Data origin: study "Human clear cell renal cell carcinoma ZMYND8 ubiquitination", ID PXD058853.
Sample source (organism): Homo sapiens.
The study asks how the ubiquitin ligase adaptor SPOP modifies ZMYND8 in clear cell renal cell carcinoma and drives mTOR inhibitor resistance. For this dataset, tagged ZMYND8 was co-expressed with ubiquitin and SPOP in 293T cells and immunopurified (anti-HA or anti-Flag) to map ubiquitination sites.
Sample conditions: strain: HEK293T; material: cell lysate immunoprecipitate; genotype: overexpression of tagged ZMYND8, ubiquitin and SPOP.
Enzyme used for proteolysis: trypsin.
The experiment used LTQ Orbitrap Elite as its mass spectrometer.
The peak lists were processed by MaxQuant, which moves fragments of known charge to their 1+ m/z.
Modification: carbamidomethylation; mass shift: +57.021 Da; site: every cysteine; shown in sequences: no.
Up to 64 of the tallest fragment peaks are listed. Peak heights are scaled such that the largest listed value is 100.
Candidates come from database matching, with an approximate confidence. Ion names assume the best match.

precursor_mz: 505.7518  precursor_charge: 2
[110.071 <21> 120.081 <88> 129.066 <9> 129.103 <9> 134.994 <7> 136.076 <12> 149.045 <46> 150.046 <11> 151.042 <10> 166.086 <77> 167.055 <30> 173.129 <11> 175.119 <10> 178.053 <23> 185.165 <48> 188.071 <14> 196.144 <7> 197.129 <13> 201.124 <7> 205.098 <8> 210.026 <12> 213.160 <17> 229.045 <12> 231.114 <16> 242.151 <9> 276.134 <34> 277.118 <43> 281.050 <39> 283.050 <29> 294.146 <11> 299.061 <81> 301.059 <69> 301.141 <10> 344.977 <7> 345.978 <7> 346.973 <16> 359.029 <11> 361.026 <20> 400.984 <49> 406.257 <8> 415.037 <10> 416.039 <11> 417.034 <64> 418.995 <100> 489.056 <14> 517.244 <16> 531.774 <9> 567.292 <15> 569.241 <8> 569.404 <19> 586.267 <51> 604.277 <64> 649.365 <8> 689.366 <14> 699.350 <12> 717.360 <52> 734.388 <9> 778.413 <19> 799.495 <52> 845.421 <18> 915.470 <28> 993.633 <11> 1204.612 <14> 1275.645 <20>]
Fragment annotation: 166.086 y1 | 294.146 y2 | 517.244 b4 | 604.277 b5 | 717.360 b6 | 845.421 b7 | 276.134 y2-18 | 277.118 y2-17 | 586.267 b5-18 | 699.350 b6-18 | 689.366 a6 | 120.081 immonium F
Sequence: KCDISLQF [98%]
Elemental formula: C44H71N11O14S | Calculated mass: 1009.4903 Da | Precursor mass error: -1.2 ppm | Intensity explained: 30% | Bonds covered: 4 of 7 | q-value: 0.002 | From protein: X-ray repair cross-complementing protein 5 (XRCC5, P13010) | Species: Homo sapiens | Cleavage: one end was not made by the enzyme | Order not fixed by the main ion series: K1-I4